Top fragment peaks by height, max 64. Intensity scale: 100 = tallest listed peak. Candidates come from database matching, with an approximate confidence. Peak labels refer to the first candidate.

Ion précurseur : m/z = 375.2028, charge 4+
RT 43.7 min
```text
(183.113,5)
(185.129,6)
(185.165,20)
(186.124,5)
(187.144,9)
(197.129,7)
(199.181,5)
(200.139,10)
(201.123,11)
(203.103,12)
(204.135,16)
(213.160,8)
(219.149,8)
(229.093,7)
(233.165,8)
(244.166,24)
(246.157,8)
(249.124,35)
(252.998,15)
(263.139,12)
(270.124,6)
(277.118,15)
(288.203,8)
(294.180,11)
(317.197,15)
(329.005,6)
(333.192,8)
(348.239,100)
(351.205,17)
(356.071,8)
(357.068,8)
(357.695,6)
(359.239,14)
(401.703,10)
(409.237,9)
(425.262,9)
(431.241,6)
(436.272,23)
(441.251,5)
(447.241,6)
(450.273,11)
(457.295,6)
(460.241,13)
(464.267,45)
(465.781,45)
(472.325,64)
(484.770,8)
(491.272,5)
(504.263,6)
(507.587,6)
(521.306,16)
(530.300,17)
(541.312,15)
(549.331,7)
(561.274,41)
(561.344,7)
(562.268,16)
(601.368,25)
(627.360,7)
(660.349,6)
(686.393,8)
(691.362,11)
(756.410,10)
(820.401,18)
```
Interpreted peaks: 186.124 [y2-H2O]; 203.103 [a2]; 204.135 [y2]; 333.192 [y3-H2O]; 351.205 [y3]; 450.273 [y4]; 484.770 [y9++]; 541.312 [y10++]; 549.331 [y5]; 686.393 [y6]
Best match: TEWLD(-18.01)GKHVVFGK [0.40]

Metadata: Taxonomy: Homo sapiens. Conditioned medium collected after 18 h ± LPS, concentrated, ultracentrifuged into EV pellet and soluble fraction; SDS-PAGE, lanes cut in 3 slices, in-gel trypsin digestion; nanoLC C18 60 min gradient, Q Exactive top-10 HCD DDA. The sample: health: colorectal cancer. Protease: trypsin. Instrument = Q Exactive; fragmentation = HCD.